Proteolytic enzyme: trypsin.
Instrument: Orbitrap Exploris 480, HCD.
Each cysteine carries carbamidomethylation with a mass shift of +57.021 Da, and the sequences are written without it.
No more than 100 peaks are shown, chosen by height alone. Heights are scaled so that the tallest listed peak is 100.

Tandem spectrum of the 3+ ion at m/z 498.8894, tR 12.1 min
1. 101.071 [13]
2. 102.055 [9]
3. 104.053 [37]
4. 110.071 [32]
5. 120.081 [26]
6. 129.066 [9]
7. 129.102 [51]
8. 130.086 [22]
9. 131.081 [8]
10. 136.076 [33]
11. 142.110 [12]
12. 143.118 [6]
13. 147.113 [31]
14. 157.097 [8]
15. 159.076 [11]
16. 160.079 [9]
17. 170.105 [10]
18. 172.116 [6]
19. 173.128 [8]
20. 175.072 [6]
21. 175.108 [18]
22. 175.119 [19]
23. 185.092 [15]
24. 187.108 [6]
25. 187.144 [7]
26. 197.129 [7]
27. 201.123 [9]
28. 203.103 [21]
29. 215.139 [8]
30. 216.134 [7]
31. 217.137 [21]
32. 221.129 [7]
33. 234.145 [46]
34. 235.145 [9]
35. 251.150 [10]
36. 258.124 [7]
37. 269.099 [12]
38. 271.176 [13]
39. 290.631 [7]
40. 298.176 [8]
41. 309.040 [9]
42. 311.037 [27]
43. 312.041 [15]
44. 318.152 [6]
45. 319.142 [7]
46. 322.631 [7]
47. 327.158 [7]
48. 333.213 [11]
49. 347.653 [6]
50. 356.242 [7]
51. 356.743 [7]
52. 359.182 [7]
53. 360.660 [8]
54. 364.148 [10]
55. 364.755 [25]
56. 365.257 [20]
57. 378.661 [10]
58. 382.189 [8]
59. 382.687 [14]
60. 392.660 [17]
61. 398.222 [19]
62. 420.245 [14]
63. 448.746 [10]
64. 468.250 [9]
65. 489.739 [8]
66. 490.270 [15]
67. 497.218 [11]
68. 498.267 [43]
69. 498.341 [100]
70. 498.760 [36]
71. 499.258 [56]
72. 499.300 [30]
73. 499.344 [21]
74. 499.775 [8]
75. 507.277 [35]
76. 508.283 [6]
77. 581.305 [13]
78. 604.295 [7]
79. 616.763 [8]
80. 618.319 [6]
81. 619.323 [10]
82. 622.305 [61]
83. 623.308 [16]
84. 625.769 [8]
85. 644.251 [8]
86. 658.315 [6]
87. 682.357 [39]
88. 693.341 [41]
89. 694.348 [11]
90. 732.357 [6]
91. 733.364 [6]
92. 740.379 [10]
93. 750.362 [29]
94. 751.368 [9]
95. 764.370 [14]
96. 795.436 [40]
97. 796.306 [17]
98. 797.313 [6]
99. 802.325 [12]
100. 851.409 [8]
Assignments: 147.113 is y1 +K; 234.145 is y2 +S; 333.213 is y3 +V; 420.245 is y4 +S; 507.277 is y5 +S; 622.305 is y6 +D; 693.341 is y7 +A; 750.362 is y8 +G; 851.409 is y9 +T; 625.769 is y12++ +HDM[+15.9949]; 382.189 is b3 +MLH; 497.218 is b4 +D; 644.251 is b5 +M[+15.9949]; 322.631 is b5++; 802.325 is b7 +TG; 129.102 is y1-H2O; 130.086 is y1-NH3; 216.134 is y2-H2O; 604.295 is y6-H2O; 732.357 is y8-H2O; 616.763 is y12-H2O++; 364.148 is b6-H2O++; 392.660 is b7-H2O++; 217.137 is a2; 104.053 is immonium M; 110.071 is immonium H; 508.283 is y5 M+1; 623.308 is y6 M+1; 694.348 is y7 M+1; 751.368 is y8 M+1
Likeliest peptide: MLHDM[+15.9949]TGADSSVSK (99%)
Formula: C59H99N17O24S2
Calculated mass: 1493.6490 Da
Mass error: -1.8 ppm
Matched intensity: 36%
Bonds covered: 12 of 13
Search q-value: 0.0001
Measured neutral mass: 1493.646 Da
Stretches of unproven order: M1-L2